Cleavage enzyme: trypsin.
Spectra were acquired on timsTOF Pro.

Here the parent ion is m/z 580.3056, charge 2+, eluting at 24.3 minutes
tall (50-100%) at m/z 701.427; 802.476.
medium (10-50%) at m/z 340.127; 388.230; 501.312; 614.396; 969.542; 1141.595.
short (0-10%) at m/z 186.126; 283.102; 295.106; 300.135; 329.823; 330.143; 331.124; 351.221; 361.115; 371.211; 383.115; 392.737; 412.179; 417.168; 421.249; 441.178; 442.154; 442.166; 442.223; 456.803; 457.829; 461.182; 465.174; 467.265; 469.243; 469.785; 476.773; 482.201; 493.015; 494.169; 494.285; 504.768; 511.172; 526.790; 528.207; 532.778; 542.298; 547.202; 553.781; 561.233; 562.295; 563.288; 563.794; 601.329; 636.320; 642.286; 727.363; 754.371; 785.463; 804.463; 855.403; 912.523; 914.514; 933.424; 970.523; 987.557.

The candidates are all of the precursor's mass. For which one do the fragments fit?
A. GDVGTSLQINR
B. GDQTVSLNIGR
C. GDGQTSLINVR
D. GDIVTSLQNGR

(C)
The b and y ions that match come to 2 for A, 2 for B, 8 for C and 2 for D.

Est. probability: 99%
Fragment annotation:
388.230 y(3)
501.312 y(4)
614.396 y(5)
701.427 y(6)
351.221 y(6)(2+)
802.476 y(7)
987.557 y(9)
494.285 y(9)(2+)
785.463 y(7)-NH3
392.737 y(7)-H2O(2+)
912.523 y(8)-H2O
969.542 y(9)-H2O
970.523 y(9)-NH3
340.127 b(4)-H2O
441.178 b(5)-H2O
442.154 b(5)-NH3
528.207 b(6)-H2O
754.371 b(8)-H2O